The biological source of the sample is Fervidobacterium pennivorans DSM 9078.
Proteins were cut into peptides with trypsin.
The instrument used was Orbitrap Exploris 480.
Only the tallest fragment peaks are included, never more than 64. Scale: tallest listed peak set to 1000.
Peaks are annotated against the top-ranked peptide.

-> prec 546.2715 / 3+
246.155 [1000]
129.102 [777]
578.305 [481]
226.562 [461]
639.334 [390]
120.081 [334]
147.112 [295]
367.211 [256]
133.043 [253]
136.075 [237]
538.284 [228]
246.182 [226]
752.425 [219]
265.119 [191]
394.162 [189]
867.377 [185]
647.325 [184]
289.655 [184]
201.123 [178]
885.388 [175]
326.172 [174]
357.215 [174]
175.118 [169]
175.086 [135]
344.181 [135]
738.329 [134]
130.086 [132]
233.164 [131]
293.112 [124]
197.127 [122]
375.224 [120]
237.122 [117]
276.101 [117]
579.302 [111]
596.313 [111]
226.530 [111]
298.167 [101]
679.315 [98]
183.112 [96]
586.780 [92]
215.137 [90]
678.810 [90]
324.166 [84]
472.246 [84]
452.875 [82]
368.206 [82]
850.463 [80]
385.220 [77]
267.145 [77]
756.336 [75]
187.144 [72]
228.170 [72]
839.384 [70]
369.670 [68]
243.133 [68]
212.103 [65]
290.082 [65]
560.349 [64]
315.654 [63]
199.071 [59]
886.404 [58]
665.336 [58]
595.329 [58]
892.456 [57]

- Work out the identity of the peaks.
  y1-H2O 129.102
b5-H2O 578.305
y5 639.334
y1 147.112
b3-H2O 367.211
imm C(cam) 133.043
imm Y 136.075
y4 538.284
y2 246.182
y6 752.425
TYE internal 394.162
b7-H2O 867.377
b5-H2O^2 289.655
a2 201.123
b7 885.388
ELT-H2O internal 326.172
y3-H2O 357.215
ELT internal 344.181
b6-H2O 738.329
y1-NH3 130.086
y3 375.224
b5 596.313
RPN internal 368.206
b3 385.220
b6 756.336
y2-H2O 228.170
b6-H2O^2 369.670

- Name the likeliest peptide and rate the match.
  * EVRPNC(cam)ELTYEVK, probability 99%

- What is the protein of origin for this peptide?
  3-hydroxyacyl-[acyl-carrier-protein] dehydratase (Ferpe_0890, H9UBV9), residues 108 to 120.

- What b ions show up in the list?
  b3, b5, b6 and b7.